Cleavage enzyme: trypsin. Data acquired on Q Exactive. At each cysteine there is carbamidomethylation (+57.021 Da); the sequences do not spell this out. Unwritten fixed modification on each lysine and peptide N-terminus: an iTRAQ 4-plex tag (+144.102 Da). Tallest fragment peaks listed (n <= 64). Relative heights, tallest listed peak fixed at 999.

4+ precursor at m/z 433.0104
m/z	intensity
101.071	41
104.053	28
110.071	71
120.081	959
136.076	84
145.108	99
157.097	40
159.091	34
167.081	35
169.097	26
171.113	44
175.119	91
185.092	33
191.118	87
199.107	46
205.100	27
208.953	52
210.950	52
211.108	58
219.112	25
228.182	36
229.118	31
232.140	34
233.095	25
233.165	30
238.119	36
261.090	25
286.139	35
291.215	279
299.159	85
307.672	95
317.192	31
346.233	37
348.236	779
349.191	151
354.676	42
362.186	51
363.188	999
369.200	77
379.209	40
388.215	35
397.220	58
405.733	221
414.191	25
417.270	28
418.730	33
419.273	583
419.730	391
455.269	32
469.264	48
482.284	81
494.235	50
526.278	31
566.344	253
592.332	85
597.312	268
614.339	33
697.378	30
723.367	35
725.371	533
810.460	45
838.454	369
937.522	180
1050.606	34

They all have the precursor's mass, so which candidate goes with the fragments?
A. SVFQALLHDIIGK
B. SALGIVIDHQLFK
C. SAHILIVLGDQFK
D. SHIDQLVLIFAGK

D, sequence SHIDQLVLIFAGK.

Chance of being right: 99%
Matched peaks: 101.071 imm. Q, 110.071 imm. H, 120.081 imm. F, 145.108 cleaved tag, 191.118 internal FA-CO, 219.112 internal FA, 229.118 internal ID, 232.140 b1, 291.215 y1, 299.159 b4 2+, 348.236 y2, 354.676 b5-NH3 2+, 363.188 b5 2+, 369.200 b2, 419.273 y3, 419.730 b6 2+, 469.264 b7 2+, 482.284 b3, 494.235 internal HIDQ, 566.344 y4, 597.312 b4, 697.378 a5, 725.371 b5, 810.460 a6, 838.454 b6, 937.522 b7, 1050.606 b8